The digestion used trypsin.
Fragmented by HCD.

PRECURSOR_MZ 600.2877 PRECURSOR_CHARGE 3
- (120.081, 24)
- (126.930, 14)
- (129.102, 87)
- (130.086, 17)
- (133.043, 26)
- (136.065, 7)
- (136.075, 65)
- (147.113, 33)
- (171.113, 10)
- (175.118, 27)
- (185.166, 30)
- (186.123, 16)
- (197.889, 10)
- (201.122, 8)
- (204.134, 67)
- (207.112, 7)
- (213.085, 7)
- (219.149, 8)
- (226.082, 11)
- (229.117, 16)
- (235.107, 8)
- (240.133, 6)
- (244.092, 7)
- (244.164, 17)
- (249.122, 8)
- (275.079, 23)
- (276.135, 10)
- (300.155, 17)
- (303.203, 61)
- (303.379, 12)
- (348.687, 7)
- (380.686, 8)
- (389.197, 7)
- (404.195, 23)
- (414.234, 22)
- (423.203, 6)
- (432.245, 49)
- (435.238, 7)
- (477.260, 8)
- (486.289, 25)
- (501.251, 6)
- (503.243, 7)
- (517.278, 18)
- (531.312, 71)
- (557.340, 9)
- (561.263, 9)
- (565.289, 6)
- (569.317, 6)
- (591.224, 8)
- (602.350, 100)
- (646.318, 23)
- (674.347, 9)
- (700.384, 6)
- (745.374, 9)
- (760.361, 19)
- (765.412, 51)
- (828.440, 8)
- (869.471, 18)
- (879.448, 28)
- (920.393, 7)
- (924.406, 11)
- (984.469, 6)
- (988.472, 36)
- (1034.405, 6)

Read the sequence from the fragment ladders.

Precursor (3+) at m/z 600.2877: neutral mass 1797.841 Da.

y ladder as read from the C-terminus, with water plus a proton (19.018) as the base:
y1 147.113: +128.095 = K
y2 204.134: +57.021 = G
y3 303.203: +99.069 = V
y4 432.245: +129.042 = E
y5 531.312: +99.067 = V
y6 602.350: +71.038 = A
y7 765.412: +163.062 = Y
y8 879.448: +114.036 = N
Delta (MH+ - last y): 919.40 = unidentified residues

Reading the b ions from the N-terminus, with a proton (1.007) as the start:
b2 276.135: +275.128 = possibly F + Q, or K + M(+15.99)
b3 404.195: +128.060 = Q
b4 517.278: +113.083 = L/I
b5 646.318: +129.040 = E
b6 760.361: +114.043 = N
b7 920.393: +160.032 = C(+57.02)

Putting the steps together: {275.128}QLENC[+57.0215]NYAVEVGK. This is not a full sequence. Any L could be I.

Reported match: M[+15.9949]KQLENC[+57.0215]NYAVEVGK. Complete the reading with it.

- M[+15.9949]K: calculated 275.130, observed 275.128
Whole peptide: calculated 1797.839 Da, measured 1797.841.

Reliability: 99%
Assigned peaks: 147.11 [y1], 204.13 [y2], 303.20 [y3], 432.25 [y4], 531.31 [y5], 602.35 [y6], 765.41 [y7], 879.45 [y8], 276.14 [b2], 404.20 [b3], 517.28 [b4], 646.32 [b5], 760.36 [b6], 380.69 [b6^2], 920.39 [b7], 129.10 [y1-H2O], 130.09 [y1-NH3], 186.12 [y2-H2O], 414.23 [y4-H2O], 171.11 [int. AV], 201.12 [int. VE-CO], 207.11 [int. YA-CO], 226.08 [int. EN-H2O], 229.12 [int. VE], 235.11 [int. YA], 244.09 [int. EN], 275.08 [int. NC[+57.0215]], 300.16 [int. AVE], 133.04 [imm(C(cam))], 136.08 [imm(Y)]